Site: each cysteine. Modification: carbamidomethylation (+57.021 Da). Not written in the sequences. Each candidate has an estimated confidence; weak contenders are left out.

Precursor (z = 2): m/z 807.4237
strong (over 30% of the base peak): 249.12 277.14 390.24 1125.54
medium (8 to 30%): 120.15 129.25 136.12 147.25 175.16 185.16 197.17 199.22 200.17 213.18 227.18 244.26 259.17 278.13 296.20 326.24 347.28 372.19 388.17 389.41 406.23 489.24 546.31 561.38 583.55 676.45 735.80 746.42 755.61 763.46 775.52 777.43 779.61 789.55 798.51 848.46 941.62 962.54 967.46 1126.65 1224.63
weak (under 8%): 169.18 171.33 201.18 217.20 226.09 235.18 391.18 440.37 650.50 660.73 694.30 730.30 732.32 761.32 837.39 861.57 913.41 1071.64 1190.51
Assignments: 147.25 [y1] | 347.28 [y3] | 561.38 [y5] | 676.45 [y6] | 777.43 [y7] | 848.46 [y8] | 962.54 [y9] | 1125.54 [y10] | 1224.63 [y11] | 277.14 [b2] | 390.24 [b3] | 489.24 [b4] | 837.39 [b7] | 259.17 [b2-H2O] | 372.19 [b3-H2O] | 249.12 [a2] | 798.51 [p-H2O++] | 136.12 [imm(Y)] | 391.18 [b3 M+1] | 1126.65 [y10 M+1]
First choice: [Acetyl]-AYLVYNATDTLTVK
Certainty: 0.75
Alternative assignments: something else 0.25
Observed mass: 1612.833 Da

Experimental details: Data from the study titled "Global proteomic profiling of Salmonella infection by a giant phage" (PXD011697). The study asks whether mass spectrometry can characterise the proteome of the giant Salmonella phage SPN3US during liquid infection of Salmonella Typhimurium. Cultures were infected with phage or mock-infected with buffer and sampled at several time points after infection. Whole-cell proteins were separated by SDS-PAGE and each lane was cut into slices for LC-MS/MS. Conditions of this sample: organism: Salmonella enterica serovar Typhimurium; material: cells; medium: M9CA medium with glucose. Cleavage enzyme: trypsin. Instrument | Orbitrap Fusion Lumos. Fragment masses are of low resolution, good to about 0.5 m/z.